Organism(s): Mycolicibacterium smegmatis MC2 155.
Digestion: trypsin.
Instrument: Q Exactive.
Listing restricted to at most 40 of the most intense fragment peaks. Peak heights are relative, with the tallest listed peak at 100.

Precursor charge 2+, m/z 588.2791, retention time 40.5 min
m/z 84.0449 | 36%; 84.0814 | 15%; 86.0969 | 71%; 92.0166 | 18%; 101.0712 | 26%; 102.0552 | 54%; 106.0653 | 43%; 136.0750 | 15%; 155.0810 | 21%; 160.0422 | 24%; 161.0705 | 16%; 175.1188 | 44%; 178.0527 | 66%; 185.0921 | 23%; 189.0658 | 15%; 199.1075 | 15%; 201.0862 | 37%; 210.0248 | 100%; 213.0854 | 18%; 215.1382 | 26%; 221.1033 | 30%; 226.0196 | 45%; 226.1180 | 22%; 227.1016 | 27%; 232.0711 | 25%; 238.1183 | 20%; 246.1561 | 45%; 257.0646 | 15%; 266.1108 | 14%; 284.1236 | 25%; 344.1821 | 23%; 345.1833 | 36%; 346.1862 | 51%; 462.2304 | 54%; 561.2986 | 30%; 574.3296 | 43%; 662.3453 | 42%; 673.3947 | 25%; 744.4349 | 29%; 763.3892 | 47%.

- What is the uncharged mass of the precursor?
  1174.544 Da, i.e. (m/z − 1.00728) × 2.

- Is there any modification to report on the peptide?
  Reportable modification: yes; cyclisation to pyroglutamate on the N-terminus.

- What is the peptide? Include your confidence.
  (pyro)-QTAETTVSEAR (0.99)

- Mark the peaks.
  y1	175.1188
y2	246.1561
y4	462.2304
y5	561.2986
y6	662.3453
y7	763.3892
b2	213.0854
b3	284.1236
b3-H2O	266.1108
a1	84.0449
a2	185.0921
Q immonium	101.0712
E immonium	102.0552

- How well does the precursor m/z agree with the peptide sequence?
  Theory gives m/z 588.2806; the error is then -2.5 ppm.

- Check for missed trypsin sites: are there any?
  None were missed.

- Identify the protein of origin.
  Cell wall synthesis protein Wag31 (wag31, A0R006), residues 155 to 165.

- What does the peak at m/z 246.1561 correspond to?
  At m/z 246.1561: y2, corresponding to the last 2 residues (AR), charge 1+.